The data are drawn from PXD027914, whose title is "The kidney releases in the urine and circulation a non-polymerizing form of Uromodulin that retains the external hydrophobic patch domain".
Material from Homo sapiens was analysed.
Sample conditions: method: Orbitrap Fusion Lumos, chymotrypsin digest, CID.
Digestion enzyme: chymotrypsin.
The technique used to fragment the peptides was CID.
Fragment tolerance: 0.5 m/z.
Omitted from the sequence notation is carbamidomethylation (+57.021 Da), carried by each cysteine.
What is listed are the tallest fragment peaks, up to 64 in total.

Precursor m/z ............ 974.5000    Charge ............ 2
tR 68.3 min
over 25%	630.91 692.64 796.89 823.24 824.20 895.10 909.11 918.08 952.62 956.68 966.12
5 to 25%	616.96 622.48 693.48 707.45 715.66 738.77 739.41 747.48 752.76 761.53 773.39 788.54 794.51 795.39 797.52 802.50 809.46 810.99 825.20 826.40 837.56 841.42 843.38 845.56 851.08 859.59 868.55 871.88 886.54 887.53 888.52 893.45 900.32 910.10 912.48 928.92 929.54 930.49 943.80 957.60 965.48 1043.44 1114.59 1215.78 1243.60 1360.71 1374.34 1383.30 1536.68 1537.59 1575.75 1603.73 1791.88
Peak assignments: y13 at 1360.71, y16 2+ +VGQ at 823.24, y17 +F at 1791.88, b8 at 773.39, b9 +R at 929.54, b12 2+ +MAE at 630.91, b14 2+ +TC at 761.53, b15 2+ +V at 810.99, b16 2+ +P at 859.59, b17 2+ +V at 909.11, b9-NH3 at 912.48, b10-NH3 at 1043.44, b11-NH3 at 1114.59, b12-NH3 at 1243.60, b15-NH3 at 1603.73, parent-H2O 2+ at 965.48
Best match: RFVGQGGARMAETCVPVL (confident)
Chemical formula: C83H138N26O24S2
Theoretical neutral mass: 1946.9819 Da
Share of listed intensity explained: 27%
Species: Homo sapiens
Residues whose order the peaks leave open: V3-Q5, G6-A8, M10-E12, T13-C14